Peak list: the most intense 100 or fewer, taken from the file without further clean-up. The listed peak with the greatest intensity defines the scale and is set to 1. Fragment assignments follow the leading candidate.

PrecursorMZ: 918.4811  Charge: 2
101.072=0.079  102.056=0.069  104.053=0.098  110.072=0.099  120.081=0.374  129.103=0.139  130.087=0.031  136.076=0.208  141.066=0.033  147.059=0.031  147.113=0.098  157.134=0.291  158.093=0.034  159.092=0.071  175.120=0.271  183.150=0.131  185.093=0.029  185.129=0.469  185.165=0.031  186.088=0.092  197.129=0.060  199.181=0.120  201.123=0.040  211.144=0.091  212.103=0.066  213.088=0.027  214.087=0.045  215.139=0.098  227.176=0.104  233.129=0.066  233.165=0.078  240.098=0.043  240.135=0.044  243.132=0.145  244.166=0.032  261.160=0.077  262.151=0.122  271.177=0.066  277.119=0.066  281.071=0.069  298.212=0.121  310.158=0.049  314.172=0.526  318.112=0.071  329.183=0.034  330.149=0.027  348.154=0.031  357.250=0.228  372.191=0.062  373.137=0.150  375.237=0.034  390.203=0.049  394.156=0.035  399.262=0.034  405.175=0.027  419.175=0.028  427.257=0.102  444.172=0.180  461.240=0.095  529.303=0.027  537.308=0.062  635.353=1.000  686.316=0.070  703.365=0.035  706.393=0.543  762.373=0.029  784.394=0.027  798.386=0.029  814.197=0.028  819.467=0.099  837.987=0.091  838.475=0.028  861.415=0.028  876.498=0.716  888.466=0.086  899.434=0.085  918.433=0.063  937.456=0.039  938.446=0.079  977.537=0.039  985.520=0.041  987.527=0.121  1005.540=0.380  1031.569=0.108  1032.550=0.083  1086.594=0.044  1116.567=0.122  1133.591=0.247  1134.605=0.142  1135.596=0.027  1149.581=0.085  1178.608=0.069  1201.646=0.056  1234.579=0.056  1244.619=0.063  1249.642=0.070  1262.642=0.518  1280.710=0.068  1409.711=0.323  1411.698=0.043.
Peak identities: 101.07 (imm. Q), 102.06 (imm. E), 120.08 (imm. F), 136.08 (imm. Y), 157.13 (a2), 158.09 (y1-NH3), 175.12 (y1), 185.13 (b2), 201.12 (int(LS)), 215.14 (int(LE-CO)), 233.17 (int(LF-CO)), 243.13 (int(LE)), 261.16 (int(LF)), 262.15 (y2), 277.12 (int(FE)), 314.17 (b3), 372.19 (int(ELF-H2O)), 375.24 (y3), 390.20 (int(ELF)), 399.26 (a4), 405.18 (int(FEQ)), 427.26 (b4), 444.17 (int(EQEG)), 461.24 (int(PYLS)), 635.35 (y5), 703.37 (b6), 706.39 (y6), 876.50 (y8), 987.53 (y9-H2O), 1005.54 (y9), 1116.57 (y10-NH3), 1133.59 (y10), 1262.64 (y11), 1409.71 (y12)
Possible identities: {"ALELFEQEGLAPYLSR": 0.99}
Modified residues: none
Precursor error: +0.6 ppm
Bond coverage: 12 of 15
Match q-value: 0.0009
Protein: Bifunctional ligase/repressor BirA (birA, P06709)
Position in protein: 249-264
Neutral mass: 1834.948 Da
Order not fixed by the main ion series: A1-L2, G9-L10, P12-Y13

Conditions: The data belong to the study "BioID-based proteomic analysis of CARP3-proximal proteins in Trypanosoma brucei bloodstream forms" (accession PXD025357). Biological source: Trypanosoma brucei. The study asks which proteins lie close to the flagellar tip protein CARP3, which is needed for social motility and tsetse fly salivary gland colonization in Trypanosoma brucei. Sample details: material: cells; time: bloodstream form. Peptides were produced with trypsin as the protease. Mass spectrometer: Q Exactive. The software merged each recognised isotope cluster into one peak at charge 1.